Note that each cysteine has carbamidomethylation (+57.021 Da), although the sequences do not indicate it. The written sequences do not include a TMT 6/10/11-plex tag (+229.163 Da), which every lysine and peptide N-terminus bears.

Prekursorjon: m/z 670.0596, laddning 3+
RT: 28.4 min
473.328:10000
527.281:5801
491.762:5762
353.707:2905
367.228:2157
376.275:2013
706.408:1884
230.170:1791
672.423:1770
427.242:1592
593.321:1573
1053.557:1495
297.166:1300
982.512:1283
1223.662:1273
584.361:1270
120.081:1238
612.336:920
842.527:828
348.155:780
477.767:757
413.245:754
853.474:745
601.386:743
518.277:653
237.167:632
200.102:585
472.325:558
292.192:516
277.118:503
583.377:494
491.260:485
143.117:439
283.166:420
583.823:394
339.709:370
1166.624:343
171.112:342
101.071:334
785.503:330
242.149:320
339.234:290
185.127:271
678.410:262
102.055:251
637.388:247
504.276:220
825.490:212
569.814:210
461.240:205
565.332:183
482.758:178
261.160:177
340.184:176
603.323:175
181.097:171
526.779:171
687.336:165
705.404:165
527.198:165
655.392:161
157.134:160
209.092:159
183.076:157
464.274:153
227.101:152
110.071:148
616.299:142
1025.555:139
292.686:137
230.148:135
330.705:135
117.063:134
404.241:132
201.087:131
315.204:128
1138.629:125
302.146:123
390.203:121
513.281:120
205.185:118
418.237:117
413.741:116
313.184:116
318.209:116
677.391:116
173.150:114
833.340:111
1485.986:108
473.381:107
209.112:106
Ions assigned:
| m/z | ion |
|---|---|
| 376.275 | y1 +K |
| 473.328 | y2 +P |
| 237.167 | y2 2+ |
| 601.386 | y3 +Q |
| 672.423 | y4 +A |
| 785.503 | y5 +I |
| 842.527 | y6 +G |
| 367.228 | b1 +H |
| 593.321 | b3 +PE |
| 297.166 | b3 2+ |
| 706.408 | b4 +L |
| 353.707 | b4 2+ |
| 853.474 | b5 +F |
| 427.242 | b5 2+ |
| 982.512 | b6 +E |
| 491.762 | b6 2+ |
| 1053.557 | b7 +A |
| 527.281 | b7 2+ |
| 583.823 | b8 2+ +L |
| 1223.662 | b9 +G |
| 612.336 | b9 2+ |
| 583.377 | y3-H2O |
| 584.361 | y3-NH3 |
| 292.686 | y3-NH3 2+ |
| 655.392 | y4-NH3 |
| 418.237 | b5-H2O 2+ |
| 482.758 | b6-H2O 2+ |
| 518.277 | b7-H2O 2+ |
| 603.323 | b9-H2O 2+ |
| 339.234 | a1 |
| 565.332 | a3 |
| 678.410 | a4 |
| 1025.555 | a7 |
| 143.117 | int. LG-CO |
| 157.134 | int. AL-CO |
| 171.112 | int. LG |
| 183.076 | int. EA-H2O |
| 185.127 | int. AL |
| 200.102 | int. AQ |
| 201.087 | int. EA |
| 209.092 | int. PE-H2O |
| 227.101 | int. PE |
| 242.149 | int. ALG |
| 261.160 | int. LF |
| 277.118 | int. FE |
| 313.184 | int. IAQ |
| 340.184 | int. PEL |
| 348.155 | int. FEA |
| 390.203 | int. ELF |
| 461.240 | int. LFEA |
| 616.299 | int. PELFE |
| 687.336 | int. PELFEA |
| 101.071 | immonium Q |
| 102.055 | immonium E |
| 110.071 | immonium H |
| 120.081 | immonium F |
| 230.170 | cleaved tag |
Top hit: HPELFEALGIAQPK - firm
Mods: only the fixed ones | Molecular formula: C88[13C]8H152N20[15N]2O24 | Mass error: +0.5 ppm | Matched intensity: 88% | Bonds covered: 12 of 13 | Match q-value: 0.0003 | Protein match: 26S proteasome regulatory subunit 8 (PSMC5, F1NU79) | Protein positions: 176-189 | Organism: Gallus gallus | Order taken from the database: P2-E3

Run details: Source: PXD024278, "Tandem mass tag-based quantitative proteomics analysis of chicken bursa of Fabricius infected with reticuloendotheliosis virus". The sample material stems from Gallus gallus. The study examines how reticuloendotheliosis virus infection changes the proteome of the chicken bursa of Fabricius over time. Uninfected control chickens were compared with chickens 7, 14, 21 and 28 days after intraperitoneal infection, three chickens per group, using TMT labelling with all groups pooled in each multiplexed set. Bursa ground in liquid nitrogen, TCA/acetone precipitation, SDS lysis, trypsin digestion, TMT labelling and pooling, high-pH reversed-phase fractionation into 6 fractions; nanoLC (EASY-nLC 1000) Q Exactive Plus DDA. Sample conditions: strain: specific-pathogen-free chicken; material: bursa of Fabricius; fraction: 8. Proteolysis: trypsin. Fragmentation was carried out by HCD, with Q Exactive Plus as the instrument.